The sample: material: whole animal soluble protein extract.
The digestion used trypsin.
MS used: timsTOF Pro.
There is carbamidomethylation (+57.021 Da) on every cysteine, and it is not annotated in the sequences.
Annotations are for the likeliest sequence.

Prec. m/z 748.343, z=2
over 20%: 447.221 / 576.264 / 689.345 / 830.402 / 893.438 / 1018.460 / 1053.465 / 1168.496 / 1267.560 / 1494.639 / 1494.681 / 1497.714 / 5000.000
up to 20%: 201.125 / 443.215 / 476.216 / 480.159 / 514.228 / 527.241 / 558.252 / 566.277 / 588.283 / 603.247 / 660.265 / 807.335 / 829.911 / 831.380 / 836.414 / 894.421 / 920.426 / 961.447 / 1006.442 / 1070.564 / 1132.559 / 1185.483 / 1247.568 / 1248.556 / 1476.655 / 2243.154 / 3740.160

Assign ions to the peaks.
  1168.496 y10
  893.438 y8
  689.345 y6
  1267.560 y11
  1053.465 y9
  576.264 y5
  447.221 y4
  836.414 y7
  807.335 b7
  920.426 b8
  480.159 int DCGF
  660.265 b6
  558.252 y5-18
  527.241 y9^2
  443.215 b4
  603.247 b5
  201.125 a2

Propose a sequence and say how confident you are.
DLVDCGFIEENGK - confident

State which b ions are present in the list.
b4, b5, b6, b7 and b8.